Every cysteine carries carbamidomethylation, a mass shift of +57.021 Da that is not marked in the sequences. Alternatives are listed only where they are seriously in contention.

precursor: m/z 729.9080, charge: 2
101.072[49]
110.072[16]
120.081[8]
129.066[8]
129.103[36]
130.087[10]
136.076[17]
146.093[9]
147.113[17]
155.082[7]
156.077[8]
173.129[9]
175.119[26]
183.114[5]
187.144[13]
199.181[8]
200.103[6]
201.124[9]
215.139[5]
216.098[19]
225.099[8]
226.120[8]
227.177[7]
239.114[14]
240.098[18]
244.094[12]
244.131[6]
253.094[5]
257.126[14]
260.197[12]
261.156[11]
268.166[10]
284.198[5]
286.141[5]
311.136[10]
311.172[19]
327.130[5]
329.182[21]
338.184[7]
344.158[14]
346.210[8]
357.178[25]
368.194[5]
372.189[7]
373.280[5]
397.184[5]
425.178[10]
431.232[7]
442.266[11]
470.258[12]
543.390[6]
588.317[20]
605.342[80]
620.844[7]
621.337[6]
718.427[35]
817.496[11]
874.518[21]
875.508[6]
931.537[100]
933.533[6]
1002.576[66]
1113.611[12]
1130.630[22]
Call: LSQQAGGVLPGLYR [99%]
Formula: C65H107N19O19
Calculated mass: 1457.7991 Da
Annotated peaks:
- Q immonium, 101.072
- AG internal, 129.066
- Y immonium, 136.076
- PG internal, 155.082
- a2, 173.129
- y1, 175.119
- b2-H2O, 183.114
- QA internal, 200.103
- b2, 201.124
- SQ internal, 216.098
- QQ internal, 257.126
- LPG internal, 268.166
- b3-H2O, 311.172
- b3, 329.182
- y2, 338.184
- SQQ internal, 344.158
- PGLY internal, 431.232
- y5-NH3, 588.317
- y5, 605.342
- y12-NH3 2+, 621.337
- y6, 718.427
- y7, 817.496
- y8, 874.518
- y9, 931.537
- y10, 1002.576
- y11-NH3, 1113.611
- y11, 1130.630

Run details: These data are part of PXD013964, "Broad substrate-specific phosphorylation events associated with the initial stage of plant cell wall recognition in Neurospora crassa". This sample is of Neurospora crassa origin. Conditions of this sample: strain: FGSC 2489; genotype: wild type; medium: Vogel's salts, pre-grown on 2% sucrose; treatment: cellobiose; dose: 0.5%; time: 2 minute. The protease used was trypsin. Which instrument? Q Exactive.